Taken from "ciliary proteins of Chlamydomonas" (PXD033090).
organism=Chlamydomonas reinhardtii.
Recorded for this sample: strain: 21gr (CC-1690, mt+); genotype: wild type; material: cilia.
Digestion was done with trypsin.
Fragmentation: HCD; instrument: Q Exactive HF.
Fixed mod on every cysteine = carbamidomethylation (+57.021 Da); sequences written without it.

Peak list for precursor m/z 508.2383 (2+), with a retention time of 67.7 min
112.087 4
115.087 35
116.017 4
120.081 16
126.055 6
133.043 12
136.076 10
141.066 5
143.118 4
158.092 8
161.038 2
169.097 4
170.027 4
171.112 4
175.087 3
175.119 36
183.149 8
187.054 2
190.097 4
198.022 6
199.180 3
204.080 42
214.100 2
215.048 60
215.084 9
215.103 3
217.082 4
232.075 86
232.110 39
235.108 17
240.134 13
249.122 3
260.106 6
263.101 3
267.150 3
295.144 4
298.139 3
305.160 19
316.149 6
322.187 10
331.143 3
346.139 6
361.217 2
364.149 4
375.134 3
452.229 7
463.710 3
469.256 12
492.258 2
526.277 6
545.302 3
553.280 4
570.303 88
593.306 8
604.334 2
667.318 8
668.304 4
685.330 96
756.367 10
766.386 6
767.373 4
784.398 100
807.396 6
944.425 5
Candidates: {"ACVDTFFR": 0.99}
PTMs: only the fixed ones | Error: +2.7 ppm | Intensity explained: 73% | Observed mass: 1014.462 Da | Order taken from the database: none
Assignments: y1 (175.12), y2 (322.19), y3 (469.26), y4 (570.30), y5 (685.33), y6 (784.40), y7 (944.43), b2 (232.08), b3 (331.14), y1-NH3 (158.09), y2-NH3 (305.16), y3-NH3 (452.23), y4-NH3 (553.28), y5-H2O (667.32), y5-NH3 (668.30), y6-H2O (766.39), y6-NH3 (767.37), y7-H2O²⁺ (463.71), a2 (204.08), int. VD (215.10), int. DT (217.08), int. CV-CO (232.11), int. TF (249.12), int. CV (260.11), int. FF-CO (267.15), int. FF (295.14), int. VDT-H2O (298.14), int. VDT (316.15), int. DTF-H2O (346.14), int. DTF (364.15), int. CVD (375.13), imm(R-NH3) (112.09), imm(F) (120.08), imm(C(cam)) (133.04)